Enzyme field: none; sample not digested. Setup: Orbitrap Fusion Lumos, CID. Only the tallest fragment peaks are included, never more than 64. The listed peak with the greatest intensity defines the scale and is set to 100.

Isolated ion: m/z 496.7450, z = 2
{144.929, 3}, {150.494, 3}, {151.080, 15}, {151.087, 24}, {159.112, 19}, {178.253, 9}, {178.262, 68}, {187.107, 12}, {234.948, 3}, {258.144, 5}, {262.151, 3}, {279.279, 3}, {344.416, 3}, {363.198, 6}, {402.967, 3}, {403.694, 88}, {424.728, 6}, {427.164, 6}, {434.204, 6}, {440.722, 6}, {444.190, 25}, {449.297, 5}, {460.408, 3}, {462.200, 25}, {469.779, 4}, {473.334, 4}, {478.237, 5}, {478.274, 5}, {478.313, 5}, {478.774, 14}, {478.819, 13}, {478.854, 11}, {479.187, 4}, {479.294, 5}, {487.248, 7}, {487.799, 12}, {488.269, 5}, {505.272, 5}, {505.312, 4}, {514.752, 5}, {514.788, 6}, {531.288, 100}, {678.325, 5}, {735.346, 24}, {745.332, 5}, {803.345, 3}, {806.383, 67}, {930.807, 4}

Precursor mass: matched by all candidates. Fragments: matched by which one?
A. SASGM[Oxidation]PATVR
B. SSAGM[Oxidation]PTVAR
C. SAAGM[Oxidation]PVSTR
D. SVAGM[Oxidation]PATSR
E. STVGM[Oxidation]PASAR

D, which is SVAGM[Oxidation]PATSR. b and y ion matches: 0 for A, 0 for B, 1 for C, 10 for D and 0 for E.

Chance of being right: 0.99
Annotation:
y(2) +SR 262.151
y(3) +T 363.198
y(5) +PA 531.288
y(6) +M[Oxidation] 678.325
y(7) +G 735.346
y(8) +A 806.383
y(8)++ 403.694
b(2) +SV 187.107
b(3) +A 258.144
b(5) +GM[Oxidation] 462.200
b(5)-H2O 444.190
a(2) 159.112
a(5) 434.204